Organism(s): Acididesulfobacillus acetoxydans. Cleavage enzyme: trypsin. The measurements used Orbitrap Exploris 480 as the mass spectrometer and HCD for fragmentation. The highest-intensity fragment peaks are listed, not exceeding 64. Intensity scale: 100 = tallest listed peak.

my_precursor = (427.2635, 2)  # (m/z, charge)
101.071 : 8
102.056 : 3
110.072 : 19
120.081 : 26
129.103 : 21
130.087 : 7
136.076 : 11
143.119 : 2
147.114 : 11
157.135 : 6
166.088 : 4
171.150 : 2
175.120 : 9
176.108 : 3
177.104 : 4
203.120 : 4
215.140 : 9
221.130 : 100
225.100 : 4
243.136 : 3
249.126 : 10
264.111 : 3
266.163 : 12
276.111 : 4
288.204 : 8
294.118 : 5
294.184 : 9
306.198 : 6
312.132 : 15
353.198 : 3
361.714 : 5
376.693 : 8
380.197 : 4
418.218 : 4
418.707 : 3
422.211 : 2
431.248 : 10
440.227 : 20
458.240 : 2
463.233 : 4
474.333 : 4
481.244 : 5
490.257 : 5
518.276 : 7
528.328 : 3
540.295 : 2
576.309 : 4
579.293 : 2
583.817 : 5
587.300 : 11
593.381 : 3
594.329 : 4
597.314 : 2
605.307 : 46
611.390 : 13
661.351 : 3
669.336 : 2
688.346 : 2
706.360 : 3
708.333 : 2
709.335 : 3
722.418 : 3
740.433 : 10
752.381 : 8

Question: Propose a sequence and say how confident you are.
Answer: IEHTLLK - very high

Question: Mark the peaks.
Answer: 102.06: immonium E, 110.07: immonium H, 129.10: y1-H2O+, 130.09: y1-NH3+, 147.11: y1+, 215.14: a2+, 243.14: b2+, 306.20: y5++, 361.71: y6-H2O++, 380.20: b3+, 463.23: b4-H2O+, 474.33: y4+, 481.24: b4+, 593.38: y5-H2O+, 594.33: b5+, 611.39: y5+, 722.42: y6-H2O+, 740.43: y6+
Likely also present: TFSSHKF, 2+, precursor 427.22. Ions: 166.09: y1+, 249.13: b2+, 294.18: y2+, 518.28: y4+, 605.31: y5+, 688.35: b6+, 752.38: y6+